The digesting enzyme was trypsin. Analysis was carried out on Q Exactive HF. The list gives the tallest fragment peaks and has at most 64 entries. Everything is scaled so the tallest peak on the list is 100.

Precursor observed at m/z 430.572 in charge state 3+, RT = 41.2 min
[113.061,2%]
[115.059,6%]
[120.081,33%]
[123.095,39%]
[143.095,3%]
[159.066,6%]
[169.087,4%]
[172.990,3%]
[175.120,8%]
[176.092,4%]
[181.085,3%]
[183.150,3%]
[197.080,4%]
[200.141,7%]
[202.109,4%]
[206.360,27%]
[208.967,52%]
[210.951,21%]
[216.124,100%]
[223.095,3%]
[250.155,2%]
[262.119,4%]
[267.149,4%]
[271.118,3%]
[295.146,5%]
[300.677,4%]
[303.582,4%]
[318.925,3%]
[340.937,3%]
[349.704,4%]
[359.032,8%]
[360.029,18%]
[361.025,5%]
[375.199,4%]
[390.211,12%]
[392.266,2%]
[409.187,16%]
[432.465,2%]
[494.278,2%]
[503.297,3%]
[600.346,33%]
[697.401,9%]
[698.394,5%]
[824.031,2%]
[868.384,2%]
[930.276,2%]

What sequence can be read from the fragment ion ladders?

The neutral mass of the precursor (m/z 430.572, 3+) is 1288.694 Da.

y ions: C-terminus first, starting mass water plus a proton (19.018):
y1 175.120: +156.102 = R
y3 390.211: +215.091 = a gap, perhaps N + T, or Q + S
y4 503.297: +113.086 = L/I
y5 600.346: +97.049 = P
y6 697.401: +97.055 = P
Delta (MH+ - last y): 592.30 = an unresolved gap

Starting from a proton (1.007), the b series reads from the N-terminus:
b2 295.146: +294.139 = maybe F + F
b3 409.187: +114.041 = N

Across the two ladders, b 409.187 to the complement of y 697.401: 184.12 = a gap, perhaps A + L/I

Together the steps give <gap 294.139>N<gap 184.12>PPL<gap 215.091>R, with each open stretch written as its mass. L = Leu or Ile.

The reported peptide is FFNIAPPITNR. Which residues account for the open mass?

- FF: calculated 294.137, observed 294.139
- IA: calculated 184.121, observed 184.12
- TN: calculated 215.091, observed 215.091
Whole peptide: calculated 1288.693 Da, measured 1288.694.

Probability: 99%
Explained peaks:
ion	m/z
y1 +R	175.120
y3 +TN	390.211
y4 +I	503.297
y5 +P	600.346
y5++	300.677
y6 +P	697.401
b2 +FF	295.146
b3 +N	409.187
a2	267.149
immonium F	120.081